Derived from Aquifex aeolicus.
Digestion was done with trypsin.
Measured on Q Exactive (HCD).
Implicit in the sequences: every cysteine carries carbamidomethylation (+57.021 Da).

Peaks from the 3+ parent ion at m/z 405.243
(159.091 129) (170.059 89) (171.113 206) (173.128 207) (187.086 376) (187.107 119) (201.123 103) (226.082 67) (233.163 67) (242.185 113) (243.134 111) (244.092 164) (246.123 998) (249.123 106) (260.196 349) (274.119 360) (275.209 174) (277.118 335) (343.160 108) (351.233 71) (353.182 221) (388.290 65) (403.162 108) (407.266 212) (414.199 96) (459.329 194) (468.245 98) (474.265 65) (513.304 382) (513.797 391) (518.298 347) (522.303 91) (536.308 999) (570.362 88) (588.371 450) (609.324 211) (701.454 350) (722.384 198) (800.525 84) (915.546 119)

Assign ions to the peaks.
275.209 is y2 +KK; 388.290 is y3 +L; 459.329 is y4 +A; 588.371 is y5 +E; 701.454 is y6 +I; 351.233 is y6^2; 800.525 is y7 +V; 915.546 is y8 +D; 522.303 is y9^2 +Q; 171.113 is b2 +AV; 414.199 is b4 +QD; 570.362 is y5-H2O; 513.304 is y9-H2O^2; 513.797 is y9-NH3^2; 609.324 is b6-NH3; 343.160 is VQD internal

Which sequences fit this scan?
* AVQDVIEALKK (prob. 99%)